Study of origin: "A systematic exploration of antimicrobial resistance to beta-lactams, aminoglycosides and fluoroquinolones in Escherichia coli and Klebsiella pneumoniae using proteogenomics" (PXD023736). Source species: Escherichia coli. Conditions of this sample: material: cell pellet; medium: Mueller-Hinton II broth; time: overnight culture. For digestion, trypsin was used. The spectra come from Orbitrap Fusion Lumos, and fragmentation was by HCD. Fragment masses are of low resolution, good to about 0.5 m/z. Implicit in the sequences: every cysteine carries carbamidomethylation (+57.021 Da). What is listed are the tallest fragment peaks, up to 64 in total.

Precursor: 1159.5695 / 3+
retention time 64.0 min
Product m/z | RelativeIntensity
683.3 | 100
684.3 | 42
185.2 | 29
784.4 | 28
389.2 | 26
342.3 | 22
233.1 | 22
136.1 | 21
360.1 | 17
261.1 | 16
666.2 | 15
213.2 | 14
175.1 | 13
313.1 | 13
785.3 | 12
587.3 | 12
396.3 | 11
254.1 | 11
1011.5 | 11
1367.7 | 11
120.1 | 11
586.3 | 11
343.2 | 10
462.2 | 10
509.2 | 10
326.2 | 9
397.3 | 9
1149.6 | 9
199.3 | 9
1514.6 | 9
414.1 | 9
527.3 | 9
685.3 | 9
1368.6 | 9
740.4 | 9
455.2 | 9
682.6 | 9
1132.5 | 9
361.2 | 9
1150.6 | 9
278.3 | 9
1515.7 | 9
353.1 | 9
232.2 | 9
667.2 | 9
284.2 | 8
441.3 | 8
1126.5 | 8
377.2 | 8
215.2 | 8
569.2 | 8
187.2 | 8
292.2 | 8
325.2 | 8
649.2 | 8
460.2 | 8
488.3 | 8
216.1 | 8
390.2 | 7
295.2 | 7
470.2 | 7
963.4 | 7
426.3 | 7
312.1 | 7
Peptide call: IIDIVQSHGADFAFPSQTLYM(+15.99)DNITPPEQGR (confidence 99%)
PTMs: oxidation on M21 | Chemical formula: C154H234N40O50S | Precursor error: +4.3 ppm | Share of listed intensity explained: 48% | Protein's organism: Escherichia coli | Measured neutral mass: 3475.687 Da
Labelled peaks: 683.3 = y_6, 684.3 = y_6 M+1, 784.4 = y_7, 136.1 = Imm-Y, 360.1 = y_3, 666.2 = y_6-NH3, 175.1 = y_1, 785.3 = y_7 M+1, 1011.5 = y_9, 1367.7 = b_13, 120.1 = Imm-F, 586.3 = y_5, 1149.6 = b_11, 1514.6 = b_14, 1368.6 = b_13 M+1, 455.2 = b_4, 1132.5 = b_11-NH3, 1515.7 = b_14 M+1, 232.2 = y_2, 667.2 = y_6-NH3 M+1, 1126.5 = y_10, 215.2 = y_2-NH3, 569.2 = y_5-NH3, 963.4 = b_9